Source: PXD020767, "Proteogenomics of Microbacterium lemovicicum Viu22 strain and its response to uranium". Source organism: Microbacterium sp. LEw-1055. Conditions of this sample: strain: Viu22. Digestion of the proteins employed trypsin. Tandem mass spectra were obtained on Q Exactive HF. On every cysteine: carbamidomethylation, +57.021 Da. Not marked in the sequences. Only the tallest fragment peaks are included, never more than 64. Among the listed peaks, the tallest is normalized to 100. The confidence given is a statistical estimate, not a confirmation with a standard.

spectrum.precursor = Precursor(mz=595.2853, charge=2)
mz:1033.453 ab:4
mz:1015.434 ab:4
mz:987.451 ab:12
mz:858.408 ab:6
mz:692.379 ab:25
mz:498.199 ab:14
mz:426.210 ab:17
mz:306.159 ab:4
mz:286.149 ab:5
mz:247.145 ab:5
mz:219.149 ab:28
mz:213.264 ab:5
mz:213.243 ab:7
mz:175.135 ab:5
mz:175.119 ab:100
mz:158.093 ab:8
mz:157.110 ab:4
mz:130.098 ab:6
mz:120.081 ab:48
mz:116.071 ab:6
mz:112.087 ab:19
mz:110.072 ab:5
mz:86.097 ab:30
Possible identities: {"REPSMEDVAR": "good"}
Mods: none
Elemental formula: C47H80N16O18S
Bond coverage: 3 of 9
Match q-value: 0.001
Residues the ladder does not order: P3-A9
Fragment matches: imm R-NH3 at 112.087, y1-H2O at 157.110, y1-NH3 at 158.093, y1 at 175.119, b2 at 286.149, a9 at 987.451, b9 at 1015.434, y9 at 1033.453